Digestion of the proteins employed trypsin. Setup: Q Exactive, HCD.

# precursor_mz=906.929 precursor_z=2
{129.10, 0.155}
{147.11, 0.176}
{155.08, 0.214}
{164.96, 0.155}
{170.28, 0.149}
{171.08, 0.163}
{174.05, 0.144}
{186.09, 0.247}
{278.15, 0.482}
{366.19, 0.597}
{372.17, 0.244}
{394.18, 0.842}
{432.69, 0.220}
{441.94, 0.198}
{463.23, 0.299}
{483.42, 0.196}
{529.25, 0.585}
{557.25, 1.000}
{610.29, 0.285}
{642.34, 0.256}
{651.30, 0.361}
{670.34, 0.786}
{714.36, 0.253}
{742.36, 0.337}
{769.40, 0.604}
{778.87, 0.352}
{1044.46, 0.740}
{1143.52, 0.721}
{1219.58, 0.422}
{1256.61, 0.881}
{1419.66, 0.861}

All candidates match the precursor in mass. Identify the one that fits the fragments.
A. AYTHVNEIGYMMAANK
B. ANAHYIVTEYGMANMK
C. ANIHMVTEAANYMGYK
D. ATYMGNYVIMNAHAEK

Answer: B

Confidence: 99%
Annotated peaks: {"y1": 147.11, "y2": 278.15, "y4": 463.23, "y6": 651.30, "y9": 1044.46, "y10": 1143.52, "y11": 1256.61, "y12": 1419.66, "y13 2+": 778.87, "b2": 186.09, "b4": 394.18, "b5": 557.25, "b6": 670.34, "b7": 769.40, "b11": 1219.58, "b11 2+": 610.29, "y1-H2O": 129.10, "a4": 366.19, "a5": 529.25, "a6": 642.34, "int(AHY)": 372.17}